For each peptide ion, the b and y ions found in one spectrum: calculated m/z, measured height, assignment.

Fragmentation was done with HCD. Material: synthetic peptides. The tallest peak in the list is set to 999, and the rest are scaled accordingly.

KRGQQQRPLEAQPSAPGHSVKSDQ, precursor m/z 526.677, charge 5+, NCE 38
147.08(381) = y1
262.10(49) = y2
364.88(51) = b9+++
400.70(120) = y7++
403.87(66) = y12+++
407.90(115) = b10+++
429.21(89) = y8++
431.58(146) = b11+++
441.75(122) = b7++
477.23(150) = y4
477.74(251) = y9++
513.25(111) = y15+++
513.25(111) = y10++
546.82(187) = b9++
556.77(82) = y11++
576.30(79) = y5
598.34(51) = b5
605.30(223) = y12++
611.34(999) = b10++
646.86(557) = b11++
663.33(142) = y6
710.89(220) = b12++
800.39(54) = y7
857.41(49) = y8
954.46(172) = y9

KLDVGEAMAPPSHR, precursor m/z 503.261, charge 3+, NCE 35
175.12(377) = y1
242.19(26) = b2
248.63(107) = y4++
297.16(646) = y5++
332.68(18) = y6++
357.21(37) = b3
399.21(73) = y3
456.28(44) = b4
496.26(775) = y4
513.30(241) = b5
576.28(66) = y11++
593.32(999) = y5
642.35(163) = b6
664.35(193) = y6
713.38(431) = b7
795.39(43) = y7
844.42(194) = b8
915.46(87) = b9

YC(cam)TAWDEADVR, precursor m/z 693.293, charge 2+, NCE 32
175.12(137) = y1
274.19(999) = y2
324.10(428) = b2
389.21(50) = y3
425.15(125) = b3
445.70(20) = y7++
460.25(121) = y4
496.19(29) = b4
589.29(305) = y5
611.76(16) = y10++
682.27(14) = b5
704.32(434) = y6
797.29(8) = b6
890.40(571) = y7
961.44(413) = y8
1062.49(784) = y9
1222.52(58) = y10

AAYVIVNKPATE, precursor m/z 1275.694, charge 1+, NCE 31
249.11(30) = y2
306.14(460) = b3
320.15(10) = y3
405.21(999) = b4
417.20(251) = y4
518.30(615) = b5
545.29(196) = y5
617.37(213) = b6
659.34(158) = y6
731.41(35) = b7
758.40(93) = y7
859.50(31) = b8
871.49(36) = y8
956.56(32) = b9
970.56(11) = y9
1027.59(13) = b10
1128.64(17) = b11
1133.62(8) = y10

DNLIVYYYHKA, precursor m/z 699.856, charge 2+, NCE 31
218.15(114) = y2
230.08(999) = b2
343.16(638) = b3
355.21(185) = y3
456.25(120) = b4
518.27(90) = y4
555.31(37) = b5
681.34(128) = y5
844.40(242) = y6
943.47(405) = y7
1056.55(166) = y8